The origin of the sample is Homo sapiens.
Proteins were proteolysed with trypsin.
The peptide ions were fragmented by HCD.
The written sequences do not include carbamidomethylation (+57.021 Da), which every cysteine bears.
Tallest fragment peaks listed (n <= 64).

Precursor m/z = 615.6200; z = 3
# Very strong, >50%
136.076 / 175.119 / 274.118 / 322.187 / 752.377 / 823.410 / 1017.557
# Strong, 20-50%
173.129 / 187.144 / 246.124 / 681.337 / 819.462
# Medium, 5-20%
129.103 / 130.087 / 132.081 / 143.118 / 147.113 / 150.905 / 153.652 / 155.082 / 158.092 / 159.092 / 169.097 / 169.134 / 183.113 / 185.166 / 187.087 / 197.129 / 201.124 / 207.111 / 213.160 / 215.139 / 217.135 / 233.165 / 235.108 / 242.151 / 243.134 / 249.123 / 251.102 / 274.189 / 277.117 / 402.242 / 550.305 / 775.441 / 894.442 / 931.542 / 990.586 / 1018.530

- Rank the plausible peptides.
  1. SWYSNANQAAAMLDFR | 99%

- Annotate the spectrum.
  175.119 y1, 322.187 y2, 550.305 y4, 681.337 y5, 752.377 y6, 823.410 y7, 894.442 y8, 274.118 b2, 158.092 y1-NH3, 246.124 a2, 251.102 YS internal, 136.076 immonium Y, 159.092 immonium W

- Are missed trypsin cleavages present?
  Missed cleavages: none.

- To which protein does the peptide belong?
  Hephaestin (HEPH, Q9BQS7), residues 590 to 605.

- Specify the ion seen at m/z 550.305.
  m/z 550.305 is labelled y4, which refers to the last 4 residues (LDFR), charge 1+.